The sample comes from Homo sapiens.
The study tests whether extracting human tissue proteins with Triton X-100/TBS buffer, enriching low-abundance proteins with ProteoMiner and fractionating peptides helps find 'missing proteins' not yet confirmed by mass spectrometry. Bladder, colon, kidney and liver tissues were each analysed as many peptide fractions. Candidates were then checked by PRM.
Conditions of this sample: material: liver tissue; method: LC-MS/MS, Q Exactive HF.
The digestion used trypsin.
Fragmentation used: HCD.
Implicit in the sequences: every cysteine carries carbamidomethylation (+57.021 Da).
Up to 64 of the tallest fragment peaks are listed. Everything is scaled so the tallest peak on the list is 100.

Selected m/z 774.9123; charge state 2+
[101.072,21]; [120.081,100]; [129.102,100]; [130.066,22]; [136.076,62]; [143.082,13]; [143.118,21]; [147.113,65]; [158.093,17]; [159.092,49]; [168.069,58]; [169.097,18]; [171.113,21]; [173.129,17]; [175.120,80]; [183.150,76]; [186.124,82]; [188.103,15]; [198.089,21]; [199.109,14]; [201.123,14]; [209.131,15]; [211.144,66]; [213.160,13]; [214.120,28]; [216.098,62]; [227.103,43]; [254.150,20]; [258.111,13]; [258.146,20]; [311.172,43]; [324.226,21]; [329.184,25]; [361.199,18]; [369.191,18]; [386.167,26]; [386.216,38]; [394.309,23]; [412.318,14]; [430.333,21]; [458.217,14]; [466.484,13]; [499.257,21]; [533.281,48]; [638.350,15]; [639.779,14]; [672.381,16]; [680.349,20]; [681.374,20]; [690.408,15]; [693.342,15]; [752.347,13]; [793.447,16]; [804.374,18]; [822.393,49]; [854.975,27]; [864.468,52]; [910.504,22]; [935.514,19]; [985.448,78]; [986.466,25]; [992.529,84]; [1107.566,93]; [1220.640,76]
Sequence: NTLLN[Deamidated]GAAIFFPNR [almost certain]
Modified residues: deamidation on N5 | Chemical formula: C71H109N19O20 | Calculated monoisotopic mass: 1547.8096 Da | Precursor mass error: +0.3 ppm | Share of listed intensity explained: 38% | Cleavages seen: 11 of 13 | Taxon: Homo sapiens | Stretches of unproven order: N1-T2, P12-N13
Ion assignments:
[101.072,21] "?"; [120.081,100] "immonium F"; [129.102,100] "?"; [130.066,22] "?"; [136.076,62] "?"; [143.082,13] "?"; [143.118,21] "?"; [147.113,65] "?"; [158.093,17] "y1-17"; [159.092,49] "?"; [168.069,58] "?"; [169.097,18] "?"; [171.113,21] "?"; [173.129,17] "?"; [175.120,80] "y1"; [183.150,76] "?"; [186.124,82] "?"; [188.103,15] "a2"; [198.089,21] "b2-18"; [199.109,14] "?"; [201.123,14] "?"; [209.131,15] "?"; [211.144,66] "?"; [213.160,13] "?"; [214.120,28] "?"; [216.098,62] "b2"; [227.103,43] "?"; [254.150,20] "?"; [258.111,13] "?"; [258.146,20] "?"; [311.172,43] "b3-18"; [324.226,21] "?"; [329.184,25] "b3"; [361.199,18] "?"; [369.191,18] "y3-17"; [386.167,26] "?"; [386.216,38] "y3"; [394.309,23] "?"; [412.318,14] "?"; [430.333,21] "?"; [458.217,14] "?"; [466.484,13] "?"; [499.257,21] "?"; [533.281,48] "y4"; [638.350,15] "?"; [639.779,14] "?"; [672.381,16] "?"; [680.349,20] "y5"; [681.374,20] "?"; [690.408,15] "?"; [693.342,15] "?"; [752.347,13] "?"; [793.447,16] "y6"; [804.374,18] "?"; [822.393,49] "?"; [854.975,27] "?"; [864.468,52] "y7"; [910.504,22] "?"; [935.514,19] "y8"; [985.448,78] "?"; [986.466,25] "?"; [992.529,84] "y9"; [1107.566,93] "y10"; [1220.640,76] "y11"